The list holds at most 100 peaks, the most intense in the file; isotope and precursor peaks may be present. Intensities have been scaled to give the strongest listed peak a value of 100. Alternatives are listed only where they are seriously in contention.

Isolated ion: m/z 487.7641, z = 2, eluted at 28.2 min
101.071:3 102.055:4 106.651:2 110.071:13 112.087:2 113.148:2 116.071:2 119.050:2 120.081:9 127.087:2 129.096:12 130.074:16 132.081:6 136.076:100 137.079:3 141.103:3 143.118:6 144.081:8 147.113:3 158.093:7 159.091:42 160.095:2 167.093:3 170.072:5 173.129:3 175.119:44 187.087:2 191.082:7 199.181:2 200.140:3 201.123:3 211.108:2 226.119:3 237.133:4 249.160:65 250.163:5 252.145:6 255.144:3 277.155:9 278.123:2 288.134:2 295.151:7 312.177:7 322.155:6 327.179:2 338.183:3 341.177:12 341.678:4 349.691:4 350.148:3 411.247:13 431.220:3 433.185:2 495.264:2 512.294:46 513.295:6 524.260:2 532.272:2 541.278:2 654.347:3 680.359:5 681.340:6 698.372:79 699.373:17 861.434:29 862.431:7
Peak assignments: 175.12 [y1], 312.18 [y2], 411.25 [y3], 512.29 [y4], 698.37 [y5], 349.69 [y5^2+], 861.43 [y6], 431.22 [y6^2+], 277.16 [b2], 158.09 [y1-NH3], 295.15 [y2-NH3], 495.26 [y4-NH3], 680.36 [y5-H2O], 681.34 [y5-NH3], 341.18 [y5-NH3^2+], 249.16 [a2], 173.13 [int(TV-CO)], 201.12 [int(TV)], 237.13 [int(VH)], 288.13 [int(WT)], 322.16 [int(YW-CO)], 338.18 [int(TVH)], 350.15 [int(YW)], 524.26 [int(WTVH)], 110.07 [imm. H], 112.09 [imm. R-NH3], 136.08 [imm. Y], 159.09 [imm. W], 137.08 [imm. Y isotope], 160.10 [imm. W isotope], 250.16 [a2 isotope], 341.68 [y5-NH3^2+ isotope], 513.30 [y4 isotope], 699.37 [y5 isotope], 862.43 [y6 isotope]
Top hit: IYWTVHR (secure)
Mods: none
Elemental formula: C47H67N13O10
Monoisotopic mass: 973.5134 Da

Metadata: The biological material was derived from Homo sapiens. The proteins had been digested by trypsin. The instrument in this experiment was Q Exactive.